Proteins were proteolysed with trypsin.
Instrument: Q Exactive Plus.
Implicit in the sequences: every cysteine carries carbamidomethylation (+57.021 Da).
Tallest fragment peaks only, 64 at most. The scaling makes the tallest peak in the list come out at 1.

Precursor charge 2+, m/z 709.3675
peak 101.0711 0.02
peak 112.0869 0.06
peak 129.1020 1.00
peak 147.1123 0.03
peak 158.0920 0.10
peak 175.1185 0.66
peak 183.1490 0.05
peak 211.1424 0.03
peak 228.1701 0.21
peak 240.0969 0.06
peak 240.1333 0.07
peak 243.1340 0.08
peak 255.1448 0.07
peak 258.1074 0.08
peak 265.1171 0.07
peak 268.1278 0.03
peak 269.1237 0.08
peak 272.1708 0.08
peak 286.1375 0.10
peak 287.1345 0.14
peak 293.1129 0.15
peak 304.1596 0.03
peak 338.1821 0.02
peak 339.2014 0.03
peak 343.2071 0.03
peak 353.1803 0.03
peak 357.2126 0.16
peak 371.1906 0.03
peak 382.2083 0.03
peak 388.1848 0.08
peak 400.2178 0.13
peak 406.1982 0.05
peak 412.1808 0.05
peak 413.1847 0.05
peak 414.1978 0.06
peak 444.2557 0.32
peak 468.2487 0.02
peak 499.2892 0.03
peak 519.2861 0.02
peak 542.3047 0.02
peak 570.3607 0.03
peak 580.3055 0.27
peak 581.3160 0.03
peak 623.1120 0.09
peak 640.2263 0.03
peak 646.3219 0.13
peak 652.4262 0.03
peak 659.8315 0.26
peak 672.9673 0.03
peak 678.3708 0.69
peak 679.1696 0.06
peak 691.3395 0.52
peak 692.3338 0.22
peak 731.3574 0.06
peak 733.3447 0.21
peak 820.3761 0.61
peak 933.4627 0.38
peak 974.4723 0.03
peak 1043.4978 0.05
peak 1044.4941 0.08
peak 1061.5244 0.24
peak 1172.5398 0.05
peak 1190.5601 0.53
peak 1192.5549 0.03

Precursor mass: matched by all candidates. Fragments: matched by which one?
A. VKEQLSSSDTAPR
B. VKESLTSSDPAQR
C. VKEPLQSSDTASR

Answer: A

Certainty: 0.99
Fragment matches: 175.1185 -> y1, 272.1708 -> y2, 343.2071 -> y3, 444.2557 -> y4, 733.3447 -> y7, 820.3761 -> y8, 933.4627 -> y9, 1061.5244 -> y10, 1190.5601 -> y11, 659.8315 -> y12++, 228.1701 -> b2, 357.2126 -> b3, 974.4723 -> b9, 158.0920 -> y1-NH3, 255.1448 -> y2-NH3, 1044.4941 -> y10-NH3, 211.1424 -> b2-NH3, 339.2014 -> b3-H2O, 468.2487 -> b4-NH3, 240.0969 -> internal EQ-H2O, 258.1074 -> internal EQ, 353.1803 -> internal EQL-H2O, 371.1906 -> internal EQL, 499.2892 -> internal KEQL, 101.0711 -> immonium Q, 112.0869 -> immonium R-NH3